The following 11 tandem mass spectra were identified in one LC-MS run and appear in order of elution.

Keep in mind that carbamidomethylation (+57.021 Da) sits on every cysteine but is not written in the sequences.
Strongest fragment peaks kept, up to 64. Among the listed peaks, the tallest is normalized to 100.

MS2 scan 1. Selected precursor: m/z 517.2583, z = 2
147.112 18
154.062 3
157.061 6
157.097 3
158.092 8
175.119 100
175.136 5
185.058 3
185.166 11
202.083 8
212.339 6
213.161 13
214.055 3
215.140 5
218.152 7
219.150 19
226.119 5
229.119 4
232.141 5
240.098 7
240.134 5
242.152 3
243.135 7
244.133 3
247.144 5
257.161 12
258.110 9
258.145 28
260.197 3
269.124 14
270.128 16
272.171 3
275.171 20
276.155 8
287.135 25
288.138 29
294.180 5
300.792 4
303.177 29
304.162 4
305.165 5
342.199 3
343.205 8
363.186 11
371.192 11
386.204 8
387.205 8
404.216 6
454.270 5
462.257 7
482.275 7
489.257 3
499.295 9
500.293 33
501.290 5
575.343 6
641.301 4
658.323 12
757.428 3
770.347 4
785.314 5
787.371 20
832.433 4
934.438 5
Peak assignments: y1 +K 147.112 | y2 +E 276.155 | y3 +S 363.186 | y4 +V 462.257 | y5 +I 575.343 | y7 +EQ 832.433 | b2 +SN 202.083 | y2-H2O 258.145 | b2-NH3 185.058
Sequence: SNEQIVSEK (confidence 90%)
Formula: C42H72N12O18
Mass error: -6.5 ppm
Explained intensity: 14%
Precursor neutral mass: 1032.502 Da
Stretches of unproven order: S1-N2, E3-Q4

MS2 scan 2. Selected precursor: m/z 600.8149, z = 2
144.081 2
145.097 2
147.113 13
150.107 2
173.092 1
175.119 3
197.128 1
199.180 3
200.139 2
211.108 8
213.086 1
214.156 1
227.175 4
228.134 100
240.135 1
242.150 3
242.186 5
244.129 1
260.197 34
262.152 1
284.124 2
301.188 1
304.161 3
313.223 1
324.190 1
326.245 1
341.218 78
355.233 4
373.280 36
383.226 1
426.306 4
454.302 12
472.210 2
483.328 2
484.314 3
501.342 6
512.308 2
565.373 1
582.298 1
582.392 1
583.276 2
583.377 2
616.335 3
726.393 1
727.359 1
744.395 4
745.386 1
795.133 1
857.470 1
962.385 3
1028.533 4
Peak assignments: y1 +K 147.113 | y3 +GP 301.188 | y6 +EVS 616.335 | y7 +Q 744.395 | y8 +L 857.470 | y10 +GN 1028.533 | b2 +AT 173.092 | y7-NH3 727.359 | a2 145.097
Sequence: ATGNLQEVSGPK (confidence 90%)
Formula: C50H85N15O19
Mass error: +0.5 ppm
Explained intensity: 8%
Precursor neutral mass: 1199.615 Da
Stretches of unproven order: A1-T2, G3-N4, E7-S9, G10-P11

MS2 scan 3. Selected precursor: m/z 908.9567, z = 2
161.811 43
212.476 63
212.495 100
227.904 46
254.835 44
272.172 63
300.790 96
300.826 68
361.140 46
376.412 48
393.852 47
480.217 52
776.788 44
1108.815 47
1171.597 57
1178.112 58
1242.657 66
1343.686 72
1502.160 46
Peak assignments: y2 +PR 272.172 | y11 1171.597 | y12 +A 1242.657 | y13 +T 1343.686 | b4 361.140
Sequence: STGDITAAGVTEANKEPR (confidence 90%)
Formula: C74H125N23O30
Mass error: +1.4 ppm
Explained intensity: 27%
Precursor neutral mass: 1815.899 Da
Stretches of unproven order: S1-D4, A8-E16, P17-R18

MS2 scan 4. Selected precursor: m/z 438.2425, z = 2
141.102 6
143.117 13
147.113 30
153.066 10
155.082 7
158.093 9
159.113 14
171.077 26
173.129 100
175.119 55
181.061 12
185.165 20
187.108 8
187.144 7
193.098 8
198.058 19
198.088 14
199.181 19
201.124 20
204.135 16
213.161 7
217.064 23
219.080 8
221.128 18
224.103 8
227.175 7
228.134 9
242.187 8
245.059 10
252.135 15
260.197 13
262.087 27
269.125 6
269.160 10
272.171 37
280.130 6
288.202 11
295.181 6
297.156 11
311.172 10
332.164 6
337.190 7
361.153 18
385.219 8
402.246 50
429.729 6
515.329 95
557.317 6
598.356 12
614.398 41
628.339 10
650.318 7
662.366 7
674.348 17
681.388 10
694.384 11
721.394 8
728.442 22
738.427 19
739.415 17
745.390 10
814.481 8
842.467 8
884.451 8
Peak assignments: y1 +R 175.119 | y2 +I 288.202 | y3 +N 402.246 | y4 +L 515.329 | y5 +V 614.398 | y6 +N 728.442 | b2 +M(ox)N 262.087 | b3 +V 361.153 | y1-NH3 158.093 | y3-NH3 385.219 | b2-CH4SO 198.088 | b2-NH3 245.059 | b3-CH4SO 297.156 | parent-NH3 2+ 429.729
Sequence: M(ox)NVLNIR (confidence 99%)
Formula: C36H66N12O11S
Mass error: +1.1 ppm
Explained intensity: 35%
Precursor neutral mass: 874.470 Da
Stretches of unproven order: none

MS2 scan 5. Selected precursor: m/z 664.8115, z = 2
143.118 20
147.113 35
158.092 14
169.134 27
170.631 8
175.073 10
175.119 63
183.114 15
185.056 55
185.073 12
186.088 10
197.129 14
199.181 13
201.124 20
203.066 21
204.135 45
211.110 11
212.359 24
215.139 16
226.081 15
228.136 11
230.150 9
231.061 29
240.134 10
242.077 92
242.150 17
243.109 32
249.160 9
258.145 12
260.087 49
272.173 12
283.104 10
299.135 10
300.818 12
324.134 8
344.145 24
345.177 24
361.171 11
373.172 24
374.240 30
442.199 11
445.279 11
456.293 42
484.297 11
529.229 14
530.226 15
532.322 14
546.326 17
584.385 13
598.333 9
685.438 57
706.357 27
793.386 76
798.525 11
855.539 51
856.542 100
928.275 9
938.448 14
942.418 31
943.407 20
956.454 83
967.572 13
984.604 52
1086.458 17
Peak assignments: y1 +K 147.113 | y2 +G 204.135 | y4 +GI 374.240 | y5 +A 445.279 | y6 +T 546.326 | y7 +C 706.357 | y8 +S 793.386 | y9 +Y 956.454 | b2 +DS 203.066 | b3 +G 260.087 | b4 +L 373.172 | y9-H2O 938.448 | b2-H2O 185.056 | b3-H2O 242.077 | a2 175.073 | a4 345.177 | int GIG 228.136 | int SGL-H2O 240.134 | int AGI 242.150 | int SGL 258.145
Sequence: DSGLYSCTAGIGK (confidence 99%)
Formula: C55H89N15O21S
Mass error: +0.5 ppm
Explained intensity: 41%
Precursor neutral mass: 1327.608 Da
Stretches of unproven order: D1-S2, G10-I11

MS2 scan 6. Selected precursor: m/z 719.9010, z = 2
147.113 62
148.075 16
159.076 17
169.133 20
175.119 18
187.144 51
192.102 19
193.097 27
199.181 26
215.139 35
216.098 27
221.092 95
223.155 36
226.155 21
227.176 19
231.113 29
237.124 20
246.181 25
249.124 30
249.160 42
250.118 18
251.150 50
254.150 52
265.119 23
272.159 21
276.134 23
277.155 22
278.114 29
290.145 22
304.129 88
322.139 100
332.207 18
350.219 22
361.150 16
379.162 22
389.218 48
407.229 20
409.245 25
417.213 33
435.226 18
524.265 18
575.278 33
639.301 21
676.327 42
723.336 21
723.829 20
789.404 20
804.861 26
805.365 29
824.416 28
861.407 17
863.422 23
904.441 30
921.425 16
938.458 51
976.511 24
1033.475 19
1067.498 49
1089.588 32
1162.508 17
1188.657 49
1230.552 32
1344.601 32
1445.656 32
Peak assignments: y1 +R 175.119 | y9 863.422 | y10 +L 976.511 | y11 +I 1089.588 | y12 +V 1188.657 | b2 +HL 251.150 | b3 +V 350.219 | b3-H2O 332.207 | a2 223.155
Sequence: HLVILSSVSDAAAR (confidence 90%)
Formula: C62H107N19O20
Mass error: -4.5 ppm
Explained intensity: 14%
Precursor neutral mass: 1437.787 Da
Stretches of unproven order: H1-L2, S6-A13
Probably co-isolated: YGTLIYTNYENGKDDYVK (3+, m/z 719.34): y1 147.113 | b2 221.092 | y2 246.181 | b3 322.139 | y3 409.245 | b4 435.226 | y5 639.301 | y7 824.416 | y8 938.458 | y9 1067.498 | y11 1344.601 | y12 1445.656

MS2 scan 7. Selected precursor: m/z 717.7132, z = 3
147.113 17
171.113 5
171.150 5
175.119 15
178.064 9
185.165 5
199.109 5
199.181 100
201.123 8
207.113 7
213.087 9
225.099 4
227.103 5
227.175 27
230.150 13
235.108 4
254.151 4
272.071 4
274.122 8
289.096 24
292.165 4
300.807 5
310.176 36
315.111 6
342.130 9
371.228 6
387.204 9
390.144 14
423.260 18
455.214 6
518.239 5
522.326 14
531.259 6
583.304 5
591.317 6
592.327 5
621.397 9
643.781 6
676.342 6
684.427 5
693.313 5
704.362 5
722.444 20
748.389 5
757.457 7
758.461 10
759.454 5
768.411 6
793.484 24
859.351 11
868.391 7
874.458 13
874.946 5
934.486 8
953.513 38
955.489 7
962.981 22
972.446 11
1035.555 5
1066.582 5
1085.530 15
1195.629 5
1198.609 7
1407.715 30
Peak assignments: y1 +K 147.113 | y2 +Y 310.176 | y3 +I 423.260 | y4 +V 522.326 | y5 +V 621.397 | y6 +T 722.444 | y7 +A 793.484 | y8 +C 953.513 | y10 +EI 1195.629 | y12 +PD 1407.715 | y12 2+ 704.362 | y13 2+ +K 768.411 | y16 2+ +CQT 962.981 | b2 +LI 227.175 | b3 +C 387.204 | b9 1085.530 | b10 +I 1198.609 | y2-H2O 292.165 | a2 199.181 | int TV 201.123 | int PD 213.087 | int TK 230.150 | int IC 274.122 | int CQ 289.096 | int PDE 342.130 | int ATVV 371.228 | int CQT 390.144 | int PDEI 455.214 | int CQTK 518.239
Sequence: LICQTKPDEICATVVIYK (confidence 99%)
Formula: C95H159N23O29S2
Mass error: +2.9 ppm
Explained intensity: 69%
Precursor neutral mass: 2150.118 Da
Stretches of unproven order: Q4-T5, P7-D8

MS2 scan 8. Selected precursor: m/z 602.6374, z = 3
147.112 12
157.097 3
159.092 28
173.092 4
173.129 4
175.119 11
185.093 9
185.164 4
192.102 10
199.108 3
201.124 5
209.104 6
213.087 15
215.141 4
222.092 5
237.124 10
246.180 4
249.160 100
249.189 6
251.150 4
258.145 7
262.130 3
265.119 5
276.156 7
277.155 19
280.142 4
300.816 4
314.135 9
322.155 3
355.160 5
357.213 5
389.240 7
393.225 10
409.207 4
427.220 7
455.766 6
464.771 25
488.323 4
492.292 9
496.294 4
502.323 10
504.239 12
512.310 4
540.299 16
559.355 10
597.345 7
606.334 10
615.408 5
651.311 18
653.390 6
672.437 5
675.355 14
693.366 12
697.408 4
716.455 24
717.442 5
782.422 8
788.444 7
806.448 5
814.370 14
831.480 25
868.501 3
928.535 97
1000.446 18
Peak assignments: y1 +K 147.112 | y2 +E 276.156 | y5 +GGN 504.239 | y6 +F 651.311 | y7 +Y 814.370 | y8 +W 1000.446 | b2 +HA 209.104 | b3 +A 280.142 | b4 +L 393.225 | b5 +V 492.292 | b6 +N 606.334 | b7 +S 693.366 | b8 +I 806.448 | y2-H2O 258.145 | b3-H2O 262.130 | b7-H2O 675.355 | b8-H2O 788.444 | W immonium 159.092
Sequence: HAALVNSIWYFGGNEK (confidence 99%)
Formula: C84H120N22O23
Mass error: +0.4 ppm
Explained intensity: 27%
Precursor neutral mass: 1804.890 Da
Stretches of unproven order: H1-A2, G12-N14
Probably co-isolated: YLPDTLLLEK (2+, m/z 602.85): b2 277.155 | y3 389.240 | y4 502.323 | y5 615.408 | y6 716.455 | y7 831.480 | y8 928.535

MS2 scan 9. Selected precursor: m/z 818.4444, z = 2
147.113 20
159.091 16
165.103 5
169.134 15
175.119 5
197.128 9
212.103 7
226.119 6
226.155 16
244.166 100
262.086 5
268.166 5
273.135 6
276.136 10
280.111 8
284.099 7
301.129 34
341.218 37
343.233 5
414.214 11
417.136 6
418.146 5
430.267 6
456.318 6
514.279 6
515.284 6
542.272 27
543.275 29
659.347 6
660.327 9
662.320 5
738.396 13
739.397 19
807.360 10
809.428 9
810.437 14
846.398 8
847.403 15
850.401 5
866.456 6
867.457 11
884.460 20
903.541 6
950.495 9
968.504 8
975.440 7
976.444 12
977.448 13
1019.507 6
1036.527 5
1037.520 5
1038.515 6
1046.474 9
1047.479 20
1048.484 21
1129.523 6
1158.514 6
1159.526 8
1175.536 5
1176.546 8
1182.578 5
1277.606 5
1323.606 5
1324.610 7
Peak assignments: y1 +K 147.113 | y2 +P 244.166 | y3 +P 341.218 | b9 1182.578 | y2-H2O 226.155 | y8-H2O 2+ 514.279 | parent-H2O 2+ 809.428 | W immonium 159.091
Sequence: LEYGKWELYIPPK (confidence 90%)
Formula: C81H118N16O20
Mass error: +2.1 ppm
Explained intensity: 28%
Precursor neutral mass: 1634.874 Da
Stretches of unproven order: L1-Y9

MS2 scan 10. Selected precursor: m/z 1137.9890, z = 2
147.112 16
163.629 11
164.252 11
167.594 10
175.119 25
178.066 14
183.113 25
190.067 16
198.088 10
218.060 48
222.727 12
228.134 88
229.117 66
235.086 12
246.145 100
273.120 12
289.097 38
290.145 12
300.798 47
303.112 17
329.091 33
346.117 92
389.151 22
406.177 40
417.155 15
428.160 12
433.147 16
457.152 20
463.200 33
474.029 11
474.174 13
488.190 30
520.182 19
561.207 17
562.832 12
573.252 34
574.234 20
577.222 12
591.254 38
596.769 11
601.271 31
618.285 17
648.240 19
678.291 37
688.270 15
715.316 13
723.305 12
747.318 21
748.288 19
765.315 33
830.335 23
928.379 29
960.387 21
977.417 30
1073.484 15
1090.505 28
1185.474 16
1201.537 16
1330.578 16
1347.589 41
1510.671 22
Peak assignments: y2 +QV 246.145 | y3 +C 406.177 | y4 +G 463.200 | y5 +Q 591.254 | y6 +S 678.291 | y7 +S 765.315 | y8 +Y 928.379 | y10 +QE 1185.474 | b3 +AAC 303.112 | b5 +GQ 488.190 | b6 +L 601.271 | b7 +N 715.316 | b8 +D 830.335 | b9 +F 977.417 | b10 +L 1090.505 | b12 +QE 1347.589 | b13 +Y 1510.671 | y2-H2O 228.134 | y2-NH3 229.117 | y3-NH3 389.151 | y5-NH3 574.234 | y7-H2O 747.318 | y7-NH3 748.288 | b9-NH3 960.387 | b10-NH3 1073.484 | b11-NH3 1201.537 | b12-NH3 1330.578 | int CG 218.060 | int SQG 273.120 | int CQ 289.097 | int CGQ 346.117 | int ACGQ 417.155 | int SQGC 433.147 | int QGCQ 474.174
Sequence: AACGQLNDFLQEYSSQGCQV (confidence 99%)
Formula: C94H143N27O35S2
Mass error: -2.1 ppm
Explained intensity: 70%
Precursor neutral mass: 2273.963 Da
Stretches of unproven order: A1-C3, G4-Q5, Q11-E12, Q19-V20

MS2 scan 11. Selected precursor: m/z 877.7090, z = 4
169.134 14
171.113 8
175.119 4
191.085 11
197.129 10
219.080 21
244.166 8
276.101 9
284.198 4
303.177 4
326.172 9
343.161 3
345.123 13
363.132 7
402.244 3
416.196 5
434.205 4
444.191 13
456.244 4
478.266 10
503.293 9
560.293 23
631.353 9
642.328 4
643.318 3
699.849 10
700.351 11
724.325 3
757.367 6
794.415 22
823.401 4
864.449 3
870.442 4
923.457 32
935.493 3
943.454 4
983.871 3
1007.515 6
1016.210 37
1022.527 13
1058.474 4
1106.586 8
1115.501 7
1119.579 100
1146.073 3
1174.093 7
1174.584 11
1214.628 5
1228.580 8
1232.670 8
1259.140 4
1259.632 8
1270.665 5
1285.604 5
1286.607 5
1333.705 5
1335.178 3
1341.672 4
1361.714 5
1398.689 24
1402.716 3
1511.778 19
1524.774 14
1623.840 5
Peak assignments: y2 +PK 244.166 | y22 2+ 1270.665 | y26 3+ 983.871 | y27 3+ +P 1016.210 | b2 +M(ox)A 219.080 | b3 +G 276.101 | b4 +S 363.132 | b23 2+ 1259.140 | b4-H2O 345.123 | b5-H2O 444.191 | b30-H2O 2+ 1623.840 | a2 191.085 | int PDL 326.172 | b23 2+ M+1 1259.632
Sequence: M(ox)AGSVPPALQLEDLTTLEERHPDLVVEVAHPK (confidence 90%)
Formula: C154H251N41O50S
Mass error: -0.3 ppm
Explained intensity: 24%
Precursor neutral mass: 3506.807 Da
Stretches of unproven order: M1-A2, P7-Q10, L11-D23, L24-H30, P31-K32

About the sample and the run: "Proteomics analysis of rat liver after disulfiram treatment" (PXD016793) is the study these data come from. The sample was obtained from Rattus norvegicus. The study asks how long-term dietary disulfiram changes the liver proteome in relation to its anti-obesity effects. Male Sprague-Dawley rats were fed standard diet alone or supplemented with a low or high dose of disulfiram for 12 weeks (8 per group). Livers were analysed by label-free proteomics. Digested with trypsin. Instrument: Q Exactive (fragmentation by HCD).